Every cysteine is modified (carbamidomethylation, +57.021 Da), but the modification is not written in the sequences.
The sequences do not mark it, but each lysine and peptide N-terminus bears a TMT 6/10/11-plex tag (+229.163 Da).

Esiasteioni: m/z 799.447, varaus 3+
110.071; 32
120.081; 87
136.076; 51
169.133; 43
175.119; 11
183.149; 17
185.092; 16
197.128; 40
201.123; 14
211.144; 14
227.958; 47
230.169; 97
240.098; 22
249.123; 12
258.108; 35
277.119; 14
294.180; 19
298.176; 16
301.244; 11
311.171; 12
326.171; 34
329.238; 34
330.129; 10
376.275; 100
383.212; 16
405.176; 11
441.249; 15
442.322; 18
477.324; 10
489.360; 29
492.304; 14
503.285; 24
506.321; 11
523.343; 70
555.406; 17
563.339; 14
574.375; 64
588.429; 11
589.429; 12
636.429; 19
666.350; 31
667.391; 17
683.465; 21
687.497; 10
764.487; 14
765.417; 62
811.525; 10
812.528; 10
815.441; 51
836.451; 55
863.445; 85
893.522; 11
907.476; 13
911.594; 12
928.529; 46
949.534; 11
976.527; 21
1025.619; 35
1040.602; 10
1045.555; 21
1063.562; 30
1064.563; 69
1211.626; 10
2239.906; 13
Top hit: VYAQGDISPPVFEQIFK (confidence 0.99)
Modified residues: only the fixed ones
Elemental formula: C108[13C]8H176N22[15N]2O30
Theoretical neutral mass: 2395.3193 Da
Share of listed intensity explained: 43%
Cleavages seen: 12 of 16
Protein match: Titin (sls, Q9I7U4)
Protein positions: 78-94
Order not fixed by the main ion series: Q4-D6, P9-V11
Annotation: 120.081 imm F | 136.076 imm Y | 230.169 cleaved tag | 294.180 PPV internal | 298.176 ISP internal | 301.244 a1 | 329.238 b1 | 376.275 y1 | 405.176 FEQ internal | 441.249 PPVF internal | 492.304 b2 | 506.321 y2-NH3 | 523.343 y2 | 563.339 b3 | 636.429 y3 | 667.391 y9 2+ | 764.487 y4 | 863.445 b6 | 893.522 y5 | 976.527 b7 | 1040.602 y6 | 1045.555 b8-H2O | 1063.562 b8

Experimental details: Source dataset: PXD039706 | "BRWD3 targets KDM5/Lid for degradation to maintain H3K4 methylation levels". The sample was sourced from Drosophila melanogaster. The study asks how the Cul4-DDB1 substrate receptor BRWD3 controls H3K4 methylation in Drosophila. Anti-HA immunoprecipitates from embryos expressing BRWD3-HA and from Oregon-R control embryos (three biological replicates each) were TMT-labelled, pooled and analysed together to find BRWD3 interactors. The peptides result from digestion with trypsin. Fragmentation was carried out by HCD, with Orbitrap Fusion as the instrument.